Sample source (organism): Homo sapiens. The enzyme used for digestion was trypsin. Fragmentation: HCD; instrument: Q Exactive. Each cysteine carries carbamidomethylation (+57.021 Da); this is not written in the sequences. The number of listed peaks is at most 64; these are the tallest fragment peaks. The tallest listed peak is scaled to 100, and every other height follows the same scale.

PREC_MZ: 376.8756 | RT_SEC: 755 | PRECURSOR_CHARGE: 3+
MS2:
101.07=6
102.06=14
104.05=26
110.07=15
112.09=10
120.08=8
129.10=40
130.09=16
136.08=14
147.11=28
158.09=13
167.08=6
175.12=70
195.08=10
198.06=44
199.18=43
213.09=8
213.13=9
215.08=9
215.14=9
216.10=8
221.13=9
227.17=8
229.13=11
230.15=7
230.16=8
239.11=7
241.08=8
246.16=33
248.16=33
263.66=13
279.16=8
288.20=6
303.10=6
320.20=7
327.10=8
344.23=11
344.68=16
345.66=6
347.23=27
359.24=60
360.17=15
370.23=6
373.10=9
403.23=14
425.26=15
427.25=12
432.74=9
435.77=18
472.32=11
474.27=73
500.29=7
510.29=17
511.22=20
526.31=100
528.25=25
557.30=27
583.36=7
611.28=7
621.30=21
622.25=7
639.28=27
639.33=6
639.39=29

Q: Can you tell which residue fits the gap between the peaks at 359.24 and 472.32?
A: The difference is 113.08, which corresponds to leucine or isoleucine (L/I), residue mass 113.08.

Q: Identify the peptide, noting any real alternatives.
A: EENRQILAR - high

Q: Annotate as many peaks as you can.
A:
immonium Q 101.07
a1 102.06
immonium R-17 112.09
y1-17 158.09
y1 175.12
y2-17 229.13
b2-18 241.08
y2 246.16
y3 359.24
y6-17^2 370.23
y7-17^2 427.25
y7^2 435.77
y4 472.32
y8^2 500.29
b4-18 511.22
internal ENRQ 528.25
y5-17 583.36
b5-18 639.28

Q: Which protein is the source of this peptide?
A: cAMP-dependent protein kinase type I-beta regulatory subunit (PRKAR1B, P31321), residues 60 to 68.

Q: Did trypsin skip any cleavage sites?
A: missed=1; after R4.

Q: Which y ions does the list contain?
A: y1, y2, y3, y4, y7 and y8.